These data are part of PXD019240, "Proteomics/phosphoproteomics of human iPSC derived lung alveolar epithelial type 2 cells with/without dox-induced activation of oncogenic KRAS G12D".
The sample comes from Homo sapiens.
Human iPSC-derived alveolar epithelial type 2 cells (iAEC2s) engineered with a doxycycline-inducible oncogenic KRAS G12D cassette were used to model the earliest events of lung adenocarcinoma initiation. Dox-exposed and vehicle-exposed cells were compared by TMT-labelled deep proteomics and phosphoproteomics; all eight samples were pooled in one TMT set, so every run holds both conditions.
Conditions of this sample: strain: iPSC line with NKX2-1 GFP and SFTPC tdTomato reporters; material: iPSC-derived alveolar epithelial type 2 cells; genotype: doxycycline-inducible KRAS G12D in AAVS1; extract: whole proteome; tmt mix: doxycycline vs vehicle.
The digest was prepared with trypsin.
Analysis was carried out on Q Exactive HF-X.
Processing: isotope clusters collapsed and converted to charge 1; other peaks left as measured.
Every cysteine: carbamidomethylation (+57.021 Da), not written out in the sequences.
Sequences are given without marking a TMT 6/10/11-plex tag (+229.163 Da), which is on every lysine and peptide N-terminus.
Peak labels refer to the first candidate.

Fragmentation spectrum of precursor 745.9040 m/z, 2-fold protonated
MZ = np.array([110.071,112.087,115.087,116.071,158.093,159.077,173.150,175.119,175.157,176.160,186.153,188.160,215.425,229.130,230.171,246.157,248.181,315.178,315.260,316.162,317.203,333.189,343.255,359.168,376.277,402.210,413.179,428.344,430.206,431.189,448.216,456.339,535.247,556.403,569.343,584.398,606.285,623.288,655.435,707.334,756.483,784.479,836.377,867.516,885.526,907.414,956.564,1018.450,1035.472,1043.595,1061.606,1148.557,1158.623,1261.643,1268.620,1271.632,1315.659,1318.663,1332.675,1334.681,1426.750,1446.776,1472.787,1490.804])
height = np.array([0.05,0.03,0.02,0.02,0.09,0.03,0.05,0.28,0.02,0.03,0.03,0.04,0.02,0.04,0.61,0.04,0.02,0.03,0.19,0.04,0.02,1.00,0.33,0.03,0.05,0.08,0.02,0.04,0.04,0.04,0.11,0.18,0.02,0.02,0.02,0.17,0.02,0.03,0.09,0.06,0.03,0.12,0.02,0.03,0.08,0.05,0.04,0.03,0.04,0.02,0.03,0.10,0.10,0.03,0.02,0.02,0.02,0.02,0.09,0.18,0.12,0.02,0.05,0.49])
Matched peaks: 175.119 = y1, 246.157 = y2, 333.189 = y3, 448.216 = y4, 535.247 = y5, 606.285 = y6, 707.334 = y7, 836.377 = y8, 907.414 = y9, 1035.472 = y10, 1148.557 = y11, 343.255 = b1, 456.339 = b2, 584.398 = b3, 655.435 = b4, 784.479 = b5, 885.526 = b6, 956.564 = b7, 1043.595 = b8, 1158.623 = b9, 158.093 = y1-NH3, 229.130 = y2-NH3, 315.178 = y3-H2O, 316.162 = y3-NH3, 430.206 = y4-H2O, 431.189 = y4-NH3, 1018.450 = y10-NH3, 867.516 = b6-H2O, 315.260 = a1, 428.344 = a2, 556.403 = a3, 756.483 = a5, 1490.804 = p, 159.077 = AS internal, 112.087 = imm(R-NH3), 230.171 = tag ion
Rank 1: LLQAETASN(deam)SAR
Confidence: secure, 99%
Chemical formula: C59[13C]4H108N17[15N]O23; Calculated monoisotopic mass: 1489.7939 Da; Precursor mass error: -0.3 ppm; Source protein: Nuclear mitotic apparatus protein 1 (NUMA1, Q14980); Residues: 1271-1282; Residues the ladder does not order: none